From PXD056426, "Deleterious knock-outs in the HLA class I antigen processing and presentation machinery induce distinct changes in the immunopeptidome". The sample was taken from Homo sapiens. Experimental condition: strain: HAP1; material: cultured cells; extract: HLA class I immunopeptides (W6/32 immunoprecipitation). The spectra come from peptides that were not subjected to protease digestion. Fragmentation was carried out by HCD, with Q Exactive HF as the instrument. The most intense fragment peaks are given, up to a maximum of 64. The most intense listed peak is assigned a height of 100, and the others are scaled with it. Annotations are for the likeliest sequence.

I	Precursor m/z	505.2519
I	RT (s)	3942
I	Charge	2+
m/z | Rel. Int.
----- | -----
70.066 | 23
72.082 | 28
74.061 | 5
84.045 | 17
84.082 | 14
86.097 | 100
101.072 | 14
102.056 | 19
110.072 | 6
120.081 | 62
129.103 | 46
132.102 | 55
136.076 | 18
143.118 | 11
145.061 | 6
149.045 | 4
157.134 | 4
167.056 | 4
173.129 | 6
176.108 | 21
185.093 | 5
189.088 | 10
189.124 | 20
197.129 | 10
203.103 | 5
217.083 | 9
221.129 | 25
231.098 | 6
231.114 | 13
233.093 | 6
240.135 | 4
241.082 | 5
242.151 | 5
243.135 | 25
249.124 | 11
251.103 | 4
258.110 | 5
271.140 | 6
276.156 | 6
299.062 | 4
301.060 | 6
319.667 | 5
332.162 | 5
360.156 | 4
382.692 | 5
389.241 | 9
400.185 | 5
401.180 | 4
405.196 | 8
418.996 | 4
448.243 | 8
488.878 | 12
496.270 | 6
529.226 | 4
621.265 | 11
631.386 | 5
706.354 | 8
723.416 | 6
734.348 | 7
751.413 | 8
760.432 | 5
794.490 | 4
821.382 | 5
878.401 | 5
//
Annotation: {"84.045": "Imm-E-H2O", "86.097": "Imm-L/I", "102.056": "Imm-E", "132.102": "y1", "136.076": "Imm-Y", "189.124": "y2", "276.156": "y3", "389.241": "y4", "401.180": "b3", "621.265": "b5", "706.354": "a6", "734.348": "b6", "821.382": "b7", "878.401": "b8"}
Hits:
1. REDGYLSGL, probability 0.95
Modified residues: none; Chemical formula: C43H68N12O16; Theoretical neutral mass: 1008.4876 Da; Error: +1.6 ppm; Intensity explained: 36%; Measured neutral mass: 1008.489 Da